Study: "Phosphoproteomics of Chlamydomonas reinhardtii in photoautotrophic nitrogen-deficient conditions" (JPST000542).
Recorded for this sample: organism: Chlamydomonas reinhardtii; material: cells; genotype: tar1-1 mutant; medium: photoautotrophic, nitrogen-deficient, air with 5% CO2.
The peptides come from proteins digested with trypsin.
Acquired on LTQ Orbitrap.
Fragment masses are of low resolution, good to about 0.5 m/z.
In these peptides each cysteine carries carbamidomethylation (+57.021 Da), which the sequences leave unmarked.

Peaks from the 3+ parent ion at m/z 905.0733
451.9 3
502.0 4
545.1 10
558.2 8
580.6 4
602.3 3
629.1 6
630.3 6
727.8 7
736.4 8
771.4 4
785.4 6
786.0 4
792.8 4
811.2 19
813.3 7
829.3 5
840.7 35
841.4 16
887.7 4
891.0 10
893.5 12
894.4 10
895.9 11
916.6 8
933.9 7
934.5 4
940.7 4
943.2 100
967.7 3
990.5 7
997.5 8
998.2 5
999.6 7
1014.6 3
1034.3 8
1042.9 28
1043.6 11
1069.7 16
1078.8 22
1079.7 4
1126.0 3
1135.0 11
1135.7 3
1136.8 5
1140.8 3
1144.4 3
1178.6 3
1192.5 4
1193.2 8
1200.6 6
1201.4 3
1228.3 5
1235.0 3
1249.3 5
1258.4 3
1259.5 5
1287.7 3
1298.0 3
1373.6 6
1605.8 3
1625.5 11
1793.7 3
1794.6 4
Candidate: [Acetyl]-SEADLASLSVEDS[Phospho]QASVGSKPDAEAK
Posterior probability: 95%
Modifications: acetylation on the N-terminus and phosphorylation on S13; Monoisotopic mass: 2712.2015 Da; Explained intensity: 60%; Bond coverage: 11 of 25; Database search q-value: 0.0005; Order not shown by the fragments: S1-E2, D4-L5, A6-S7, V10-E11, Q14-A15, S16-V17, G18-K26
Annotated peaks:
  451.9 y9^2+
  545.1 y11^2+
  558.2 b5
  727.8 y14^2+
  736.4 y15-98^2+
  785.4 y15^2+
  811.2 b8-18
  829.3 b8
  840.7 y16-18^2+
  916.6 b9
  943.2 y18^2+
  997.5 b10-18
  999.6 y19^2+
  1042.9 y20^2+ or b20^2+
  1069.7 y21-18^2+
  1078.8 y21^2+
  1135.0 y22^2+ or b23-98^2+
  1144.4 b11
  1192.5 y23^2+
  1228.3 y24^2+
  1235.0 b25-98^2+
  1259.5 b12
  1287.7 y13
  1625.5 b15